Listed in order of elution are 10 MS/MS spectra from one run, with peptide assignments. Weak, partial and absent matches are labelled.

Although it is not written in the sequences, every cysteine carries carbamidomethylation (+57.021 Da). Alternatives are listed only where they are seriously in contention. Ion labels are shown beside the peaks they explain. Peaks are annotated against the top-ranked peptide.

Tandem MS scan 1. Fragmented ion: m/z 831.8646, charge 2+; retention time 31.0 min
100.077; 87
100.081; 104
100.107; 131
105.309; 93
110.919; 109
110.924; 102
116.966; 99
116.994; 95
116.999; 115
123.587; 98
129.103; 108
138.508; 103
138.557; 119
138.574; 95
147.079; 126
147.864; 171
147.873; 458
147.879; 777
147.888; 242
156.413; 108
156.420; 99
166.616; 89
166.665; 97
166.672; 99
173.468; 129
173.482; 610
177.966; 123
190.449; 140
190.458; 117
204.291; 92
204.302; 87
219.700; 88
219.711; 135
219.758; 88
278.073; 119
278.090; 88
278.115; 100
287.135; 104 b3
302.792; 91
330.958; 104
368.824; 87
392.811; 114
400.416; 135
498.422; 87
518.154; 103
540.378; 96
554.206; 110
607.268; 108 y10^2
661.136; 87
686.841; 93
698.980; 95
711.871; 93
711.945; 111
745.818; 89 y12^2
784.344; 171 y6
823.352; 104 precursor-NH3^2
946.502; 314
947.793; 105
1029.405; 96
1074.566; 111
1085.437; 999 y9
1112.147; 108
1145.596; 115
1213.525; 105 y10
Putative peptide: ATNYKGEDYCATNR
Est. probability: 0.90
Intensity explained: 18%
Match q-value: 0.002

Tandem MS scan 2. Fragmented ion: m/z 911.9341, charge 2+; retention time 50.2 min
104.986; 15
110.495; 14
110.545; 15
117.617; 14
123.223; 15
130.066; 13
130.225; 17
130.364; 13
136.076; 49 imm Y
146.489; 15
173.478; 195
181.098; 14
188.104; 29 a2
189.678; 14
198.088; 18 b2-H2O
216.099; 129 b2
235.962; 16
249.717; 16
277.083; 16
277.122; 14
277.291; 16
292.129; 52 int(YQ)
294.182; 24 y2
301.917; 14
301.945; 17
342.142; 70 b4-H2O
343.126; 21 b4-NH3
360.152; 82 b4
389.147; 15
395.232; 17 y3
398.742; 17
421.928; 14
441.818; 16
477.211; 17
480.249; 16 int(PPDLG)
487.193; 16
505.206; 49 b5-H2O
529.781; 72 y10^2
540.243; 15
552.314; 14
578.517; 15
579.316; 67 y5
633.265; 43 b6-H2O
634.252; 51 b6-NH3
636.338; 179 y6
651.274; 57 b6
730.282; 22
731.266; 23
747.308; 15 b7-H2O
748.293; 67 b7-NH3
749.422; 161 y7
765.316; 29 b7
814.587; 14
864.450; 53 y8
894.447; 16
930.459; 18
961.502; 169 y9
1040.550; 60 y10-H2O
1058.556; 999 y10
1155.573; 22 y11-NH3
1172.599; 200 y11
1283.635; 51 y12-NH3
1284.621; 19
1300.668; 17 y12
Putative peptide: NTGSYQNPPDLGPSTFK
Est. probability: 0.99
Intensity explained: 80%
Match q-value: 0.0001

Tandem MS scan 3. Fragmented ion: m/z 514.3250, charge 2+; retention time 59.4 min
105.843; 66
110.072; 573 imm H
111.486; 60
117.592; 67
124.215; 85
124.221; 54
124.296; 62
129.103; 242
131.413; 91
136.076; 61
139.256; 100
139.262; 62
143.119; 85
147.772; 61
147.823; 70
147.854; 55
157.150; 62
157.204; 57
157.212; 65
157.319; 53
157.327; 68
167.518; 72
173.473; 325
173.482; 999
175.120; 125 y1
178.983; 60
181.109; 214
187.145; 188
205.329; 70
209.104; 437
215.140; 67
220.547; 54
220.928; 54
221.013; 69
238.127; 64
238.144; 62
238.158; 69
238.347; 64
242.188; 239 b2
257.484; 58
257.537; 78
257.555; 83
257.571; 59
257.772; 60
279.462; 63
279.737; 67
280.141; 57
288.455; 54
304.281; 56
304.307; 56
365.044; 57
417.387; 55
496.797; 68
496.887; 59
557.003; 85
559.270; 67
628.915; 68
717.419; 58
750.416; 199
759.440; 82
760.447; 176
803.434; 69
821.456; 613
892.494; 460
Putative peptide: KLFHTLLR
Est. probability: 0.75

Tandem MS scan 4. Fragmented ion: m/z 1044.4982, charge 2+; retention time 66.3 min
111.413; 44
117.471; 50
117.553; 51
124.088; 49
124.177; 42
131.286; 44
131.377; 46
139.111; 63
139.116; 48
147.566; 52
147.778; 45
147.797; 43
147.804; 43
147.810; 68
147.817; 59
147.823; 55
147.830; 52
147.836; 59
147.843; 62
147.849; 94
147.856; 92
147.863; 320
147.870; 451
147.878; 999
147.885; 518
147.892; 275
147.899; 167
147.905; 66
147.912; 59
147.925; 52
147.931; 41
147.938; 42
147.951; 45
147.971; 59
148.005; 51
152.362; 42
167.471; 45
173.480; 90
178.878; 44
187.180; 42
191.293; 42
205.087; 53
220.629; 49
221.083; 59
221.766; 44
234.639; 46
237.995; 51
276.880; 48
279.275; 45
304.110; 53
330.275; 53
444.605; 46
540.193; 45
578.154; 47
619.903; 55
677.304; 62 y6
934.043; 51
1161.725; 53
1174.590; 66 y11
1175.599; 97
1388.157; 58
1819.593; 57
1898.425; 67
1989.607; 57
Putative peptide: ADIEENELDGVLLCGTSPR
Est. probability: 0.60

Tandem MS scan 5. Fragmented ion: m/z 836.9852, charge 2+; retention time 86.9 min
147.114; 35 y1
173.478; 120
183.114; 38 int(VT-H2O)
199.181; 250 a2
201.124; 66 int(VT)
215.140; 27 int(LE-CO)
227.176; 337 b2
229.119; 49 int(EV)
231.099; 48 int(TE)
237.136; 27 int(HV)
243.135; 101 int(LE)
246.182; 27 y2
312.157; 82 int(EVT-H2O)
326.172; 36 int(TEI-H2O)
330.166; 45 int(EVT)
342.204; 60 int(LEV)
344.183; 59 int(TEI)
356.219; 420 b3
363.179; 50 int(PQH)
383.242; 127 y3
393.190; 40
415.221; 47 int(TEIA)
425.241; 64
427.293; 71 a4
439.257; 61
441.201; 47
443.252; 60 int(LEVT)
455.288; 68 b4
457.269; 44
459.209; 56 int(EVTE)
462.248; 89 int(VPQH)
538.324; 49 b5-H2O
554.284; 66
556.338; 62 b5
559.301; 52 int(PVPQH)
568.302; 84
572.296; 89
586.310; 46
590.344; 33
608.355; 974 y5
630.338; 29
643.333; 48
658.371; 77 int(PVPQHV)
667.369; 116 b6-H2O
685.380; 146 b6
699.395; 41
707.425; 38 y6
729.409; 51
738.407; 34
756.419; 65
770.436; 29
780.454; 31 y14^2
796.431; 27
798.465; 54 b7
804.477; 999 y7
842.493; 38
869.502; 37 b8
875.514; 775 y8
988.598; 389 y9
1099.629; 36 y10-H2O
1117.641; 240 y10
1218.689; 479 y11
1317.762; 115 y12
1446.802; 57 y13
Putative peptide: LLEVTEIAPVPQHVK
Est. probability: 0.99
Intensity explained: 87%
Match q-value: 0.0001

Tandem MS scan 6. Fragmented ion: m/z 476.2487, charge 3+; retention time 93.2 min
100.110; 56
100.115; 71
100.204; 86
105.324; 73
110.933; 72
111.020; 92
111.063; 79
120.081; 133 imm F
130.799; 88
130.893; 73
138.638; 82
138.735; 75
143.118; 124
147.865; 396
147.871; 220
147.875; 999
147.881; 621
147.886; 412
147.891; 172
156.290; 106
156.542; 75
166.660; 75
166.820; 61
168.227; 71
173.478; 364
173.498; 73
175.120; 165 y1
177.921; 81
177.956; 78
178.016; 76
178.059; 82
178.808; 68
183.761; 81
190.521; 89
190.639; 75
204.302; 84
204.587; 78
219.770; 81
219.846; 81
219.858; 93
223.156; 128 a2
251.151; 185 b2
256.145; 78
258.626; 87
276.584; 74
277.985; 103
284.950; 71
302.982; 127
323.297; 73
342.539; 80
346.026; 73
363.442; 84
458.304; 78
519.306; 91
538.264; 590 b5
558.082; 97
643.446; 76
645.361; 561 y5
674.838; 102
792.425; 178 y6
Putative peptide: HISEAPFDEIIR
Est. probability: 0.90
Intensity explained: 22%
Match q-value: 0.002

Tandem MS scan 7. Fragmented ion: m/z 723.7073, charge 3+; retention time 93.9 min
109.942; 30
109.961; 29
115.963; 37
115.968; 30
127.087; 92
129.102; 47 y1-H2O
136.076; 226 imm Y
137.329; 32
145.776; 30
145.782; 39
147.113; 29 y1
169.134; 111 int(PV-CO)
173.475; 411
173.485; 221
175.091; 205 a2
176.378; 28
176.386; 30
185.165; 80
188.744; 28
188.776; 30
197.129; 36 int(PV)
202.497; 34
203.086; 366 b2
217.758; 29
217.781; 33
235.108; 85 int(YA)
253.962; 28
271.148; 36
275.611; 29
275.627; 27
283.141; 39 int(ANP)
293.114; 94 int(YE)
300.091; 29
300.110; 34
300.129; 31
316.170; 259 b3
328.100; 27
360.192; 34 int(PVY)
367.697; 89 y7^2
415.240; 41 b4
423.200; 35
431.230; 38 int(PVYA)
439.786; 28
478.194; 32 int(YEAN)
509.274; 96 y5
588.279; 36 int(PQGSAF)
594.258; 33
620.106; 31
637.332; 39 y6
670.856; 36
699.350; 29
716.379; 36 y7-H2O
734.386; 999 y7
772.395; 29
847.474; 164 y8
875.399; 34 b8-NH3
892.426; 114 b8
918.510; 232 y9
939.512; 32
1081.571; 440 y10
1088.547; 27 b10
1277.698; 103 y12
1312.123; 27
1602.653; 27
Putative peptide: AMLVYEANPVYALPQGSAFK
Est. probability: 0.99
Intensity explained: 69%
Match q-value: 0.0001

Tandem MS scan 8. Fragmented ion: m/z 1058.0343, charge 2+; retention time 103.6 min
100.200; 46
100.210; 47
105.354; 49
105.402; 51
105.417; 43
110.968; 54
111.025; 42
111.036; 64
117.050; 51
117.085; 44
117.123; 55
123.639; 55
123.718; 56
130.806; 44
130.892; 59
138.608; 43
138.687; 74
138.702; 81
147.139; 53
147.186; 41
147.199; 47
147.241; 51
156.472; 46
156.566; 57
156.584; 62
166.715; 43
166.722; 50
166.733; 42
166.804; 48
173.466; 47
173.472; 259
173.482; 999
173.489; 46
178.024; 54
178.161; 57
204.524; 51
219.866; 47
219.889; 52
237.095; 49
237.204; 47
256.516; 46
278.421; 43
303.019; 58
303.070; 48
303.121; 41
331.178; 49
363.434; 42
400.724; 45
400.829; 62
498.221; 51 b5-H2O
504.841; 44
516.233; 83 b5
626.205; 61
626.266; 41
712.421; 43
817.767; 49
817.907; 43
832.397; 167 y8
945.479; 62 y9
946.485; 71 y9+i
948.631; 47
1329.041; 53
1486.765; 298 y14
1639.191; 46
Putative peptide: DLADTLPETLTLPDGFGSPR
Est. probability: 0.60

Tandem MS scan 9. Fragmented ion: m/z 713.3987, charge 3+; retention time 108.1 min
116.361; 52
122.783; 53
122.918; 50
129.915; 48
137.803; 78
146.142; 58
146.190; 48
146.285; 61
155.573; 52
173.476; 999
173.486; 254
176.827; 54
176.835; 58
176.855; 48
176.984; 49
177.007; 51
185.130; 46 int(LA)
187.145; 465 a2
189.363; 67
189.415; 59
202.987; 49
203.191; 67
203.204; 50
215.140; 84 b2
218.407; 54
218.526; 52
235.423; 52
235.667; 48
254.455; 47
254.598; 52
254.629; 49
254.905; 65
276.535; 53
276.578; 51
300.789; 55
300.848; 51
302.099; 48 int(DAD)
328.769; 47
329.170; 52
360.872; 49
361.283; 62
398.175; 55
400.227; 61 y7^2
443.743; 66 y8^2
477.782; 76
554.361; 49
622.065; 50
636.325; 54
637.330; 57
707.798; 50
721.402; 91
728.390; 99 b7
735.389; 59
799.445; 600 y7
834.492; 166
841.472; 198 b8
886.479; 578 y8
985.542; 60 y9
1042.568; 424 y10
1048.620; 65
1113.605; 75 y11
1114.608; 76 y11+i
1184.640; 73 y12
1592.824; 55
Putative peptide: TLDADLVILAAGVSPNTQLAR
Est. probability: 0.90
Intensity explained: 43%
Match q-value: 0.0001

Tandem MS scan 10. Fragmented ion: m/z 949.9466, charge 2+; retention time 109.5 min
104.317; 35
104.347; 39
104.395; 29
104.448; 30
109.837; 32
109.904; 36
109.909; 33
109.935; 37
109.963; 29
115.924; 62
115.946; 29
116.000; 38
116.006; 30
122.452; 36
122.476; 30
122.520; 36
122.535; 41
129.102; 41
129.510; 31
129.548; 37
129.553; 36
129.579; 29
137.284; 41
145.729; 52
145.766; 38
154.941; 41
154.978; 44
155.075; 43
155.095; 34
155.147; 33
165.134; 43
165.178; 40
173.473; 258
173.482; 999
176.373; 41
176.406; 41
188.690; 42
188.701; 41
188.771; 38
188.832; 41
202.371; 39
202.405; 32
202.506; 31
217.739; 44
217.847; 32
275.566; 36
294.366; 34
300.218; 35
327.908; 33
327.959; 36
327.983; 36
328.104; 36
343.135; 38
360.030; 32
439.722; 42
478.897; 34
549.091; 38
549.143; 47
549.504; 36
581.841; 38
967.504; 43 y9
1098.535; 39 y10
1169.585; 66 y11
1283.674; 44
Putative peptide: SDEEGVLAMLEEGGVAHR
Est. probability: 0.60

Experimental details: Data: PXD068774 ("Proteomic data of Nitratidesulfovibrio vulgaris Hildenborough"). Species: Nitratidesulfovibrio vulgaris str. Hildenborough. The study examines how the sulfonamide antibiotic sulfamethoxazole (SMX) affects the physiology and proteome of the sulfate-reducing bacterium Nitratidesulfovibrio vulgaris Hildenborough, which transforms SMX anaerobically. Triplicate cultures grown on hydrogen plus acetate with sulfate, with or without 100 µM SMX, and SMX cultures grown with lactate and sulfate were harvested in stationary phase for label-free shotgun proteomics. Sample details: strain: Hildenborough DSM 644; material: whole cell pellet; treatment: no sulfamethoxazole; dose: 0 µM; medium: hydrogen, acetate, sulfate; time: day 31, late stationary phase; extract: tryptic digest of crude extract. Proteins were digested with trypsin. Run on Orbitrap Fusion, fragmented with HCD.